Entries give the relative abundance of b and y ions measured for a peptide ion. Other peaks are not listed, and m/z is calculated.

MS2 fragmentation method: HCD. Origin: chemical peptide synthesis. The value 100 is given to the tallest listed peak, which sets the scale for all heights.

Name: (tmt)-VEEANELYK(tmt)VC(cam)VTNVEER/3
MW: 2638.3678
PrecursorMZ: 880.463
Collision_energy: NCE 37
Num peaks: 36
175.119 88 y1+
304.162 100 y2+
329.239 50 b1+
433.204 9 y3+
458.281 41 b2+
532.273 9 y4+
587.324 42 b3+
646.315 11 y5+
658.361 27 b4+
731.898 22 y10++
747.363 24 y6+
767.930 74 b9++
772.404 24 b5+
813.430 20 y11++
817.464 38 b10++
846.432 16 y7+
869.972 22 y12++
897.479 29 b11++
901.446 49 b6+
934.493 6 y13++
947.013 15 b12++
991.514 8 y14++
997.537 12 b13++
1006.462 44 y8+
1014.531 25 b7+
1027.033 14 y15++
1054.559 23 b14++
1091.554 10 y16++
1104.093 8 b15++
1105.531 31 y9+
1156.076 20 y17++
1168.614 14 b16++
1177.594 13 b8+
1233.135 17 b17++
1462.789 7 y10+
1625.852 4 y11+

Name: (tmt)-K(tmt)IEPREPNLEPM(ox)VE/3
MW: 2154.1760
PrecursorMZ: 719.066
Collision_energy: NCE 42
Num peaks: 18
148.060 81 y1+
247.129 39 y2+
294.218 29 b1++
350.760 19 b2++
394.164 12 y3+
415.281 88 b3++
463.807 9 b4++
491.217 21 y4+
541.858 22 b5++
587.428 77 b1+
606.379 22 b6++
654.906 9 b7++
700.512 32 b2+
711.927 100 b8++
768.469 34 b9++
829.555 88 b3+
832.990 53 b10++
881.517 12 b11++

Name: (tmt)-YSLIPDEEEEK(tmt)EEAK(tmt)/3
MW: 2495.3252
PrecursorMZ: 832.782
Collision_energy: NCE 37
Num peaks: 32
376.276 21 y1+
393.234 35 b1+
447.313 25 y2+
480.266 51 b2+
531.832 20 y5++
576.355 18 y3+
593.350 100 b3+
596.353 17 y6++
660.874 13 y7++
705.398 16 y4+
706.434 82 b4+
725.396 9 y8++
789.917 29 y9++
847.430 4 y10++
895.957 74 y11++
896.474 51 b11++
918.513 13 b6+
952.499 11 y12++
960.996 4 b12++
1009.041 3 y13++
1025.517 5 b13++
1047.556 3 b7+
1052.557 9 y14++
1061.036 2 b14++
1062.656 4 y5+
1176.599 2 b8+
1191.698 2 y6+
1305.641 2 b9+
1320.741 2 y7+
1434.684 3 b10+
1578.826 1 y9+
1790.906 10 y11+

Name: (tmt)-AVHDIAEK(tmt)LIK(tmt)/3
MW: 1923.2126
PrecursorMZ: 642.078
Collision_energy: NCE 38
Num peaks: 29
269.171 4 b3++
301.207 64 b1+
326.684 16 b4++
376.276 64 y1+
383.226 5 b5++
400.276 57 b2+
418.745 3 b6++
480.355 28 y4++
489.360 33 y2+
537.335 19 b3+
544.876 14 y5++
580.394 25 y6++
602.444 26 y3+
636.936 100 y7++
652.362 83 b4+
661.895 30 b8++
694.450 29 y8++
718.437 25 b9++
762.979 53 y9++
765.446 13 b5+
774.979 19 b10++
812.514 25 y10++
836.483 10 b6+
959.702 5 y4+
965.525 10 b7+
1088.744 5 y5+
1159.781 7 y6+
1272.865 3 y7+
1387.892 2 y8+

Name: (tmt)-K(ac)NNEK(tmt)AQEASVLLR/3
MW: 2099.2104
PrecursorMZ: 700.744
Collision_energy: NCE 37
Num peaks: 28
175.119 100 y1+
288.203 9 y2+
314.684 2 b3++
379.206 3 b4++
400.276 32 b1+
401.287 15 y3+
500.355 6 y4+
514.319 11 b2+
557.835 26 b5++
587.388 7 y5+
593.353 15 b6++
628.362 11 b3+
657.383 21 b7++
658.425 26 y6+
672.414 16 y10++
721.904 26 b8++
736.935 5 y11++
757.404 34 b4+
787.467 22 y7+
793.957 5 y12++
800.938 43 b10++
850.473 12 b11++
850.978 29 y13++
907.015 7 b12++
915.526 9 y8+
963.557 19 b13++
986.563 13 y9+
1185.699 2 b6+

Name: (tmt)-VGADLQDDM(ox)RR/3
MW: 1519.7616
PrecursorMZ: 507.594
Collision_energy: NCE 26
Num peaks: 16
175.119 8 y1+
239.631 40 y3++
297.145 28 y4++
329.239 3 b1+
354.658 1 y5++
386.260 2 b2+
457.297 4 b3+
475.230 100 y7++
572.324 85 b4+
596.772 5 y10++
673.832 7 b10++
685.408 11 b5+
708.309 2 y5+
813.467 2 b6+
928.494 14 b7+
1043.521 17 b8+

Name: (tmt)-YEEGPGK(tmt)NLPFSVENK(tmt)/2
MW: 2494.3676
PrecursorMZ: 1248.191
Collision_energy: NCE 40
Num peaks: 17
376.276 100 y1+
393.234 81 b1+
490.319 85 y2+
522.276 93 b2+
619.361 59 y3+
651.319 68 b3+
667.361 32 b8++
708.340 52 b4+
718.430 21 y4+
723.903 19 b9++
805.462 27 y5+
862.414 15 b6+
1049.583 62 y7+
1219.672 20 b7+
1276.710 8 y9+
1333.715 40 b8+
1446.799 11 b9+

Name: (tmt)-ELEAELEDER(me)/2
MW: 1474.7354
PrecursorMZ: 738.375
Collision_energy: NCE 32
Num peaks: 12
189.135 23 y1+
318.177 100 y2+
359.213 16 b1+
433.204 5 y3+
472.297 6 b2+
601.339 8 b3+
672.377 4 b4+
675.331 3 y5+
801.419 7 b5+
875.411 2 y7+
914.503 1 b6+
1158.573 4 b8+

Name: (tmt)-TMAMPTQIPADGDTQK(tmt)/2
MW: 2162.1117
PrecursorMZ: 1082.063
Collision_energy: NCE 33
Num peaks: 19
331.218 16 b1+
376.276 22 y1+
462.258 26 b2+
504.334 6 y2+
533.295 74 b3+
605.382 37 y3+
664.336 97 b4+
720.409 5 y4+
777.430 49 y5+
862.436 9 b6+
892.457 10 y6+
963.494 9 y7+
990.495 31 b7+
1060.547 100 y8+
1103.579 30 b8+
1173.631 7 y9+
1386.696 5 b11+
1499.790 27 y12+
1558.744 5 b13+

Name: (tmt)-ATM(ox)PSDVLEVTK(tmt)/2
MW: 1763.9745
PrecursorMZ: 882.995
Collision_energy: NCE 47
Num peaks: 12
301.207 100 b1+
376.276 52 y1+
402.255 97 b2+
477.323 53 y2+
549.290 9 b3+
576.392 34 y3+
705.434 17 y4+
818.518 12 y5+
848.402 8 b6+
917.587 6 y6+
1032.614 6 y7+
1216.699 3 y9+

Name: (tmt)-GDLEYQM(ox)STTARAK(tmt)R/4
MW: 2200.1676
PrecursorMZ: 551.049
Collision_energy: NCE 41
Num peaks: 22
175.119 13 y1+
277.522 2 y5+++
287.192 2 b1+
302.211 1 y3++
311.205 2 y6+++
344.887 4 y7+++
373.898 3 y8+++
402.219 49 b2+
415.780 2 y5++
422.910 1 y9+++
466.304 5 y6++
515.303 47 b3+
516.827 10 y7++
519.951 1 y11+++
560.343 29 y8++
633.861 7 y9++
644.345 100 b4+
676.359 1 b14+++
697.890 2 y10++
779.422 9 y11++
807.409 15 b5+
935.467 3 b6+

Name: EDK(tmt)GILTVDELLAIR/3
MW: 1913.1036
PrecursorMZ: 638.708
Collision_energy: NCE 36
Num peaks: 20
175.119 80 y1+
245.077 14 b2+
288.203 9 y2+
330.182 3 b4++
359.240 26 y3+
443.266 3 b6++
472.324 29 y4+
493.790 3 b7++
585.408 34 y5+
602.335 23 b3+
659.356 57 b4+
714.451 49 y6+
772.440 43 b5+
778.443 6 b12++
829.478 100 y7+
885.524 14 b6+
928.546 43 y8+
986.572 6 b7+
1029.594 57 y9+
1142.678 31 y10+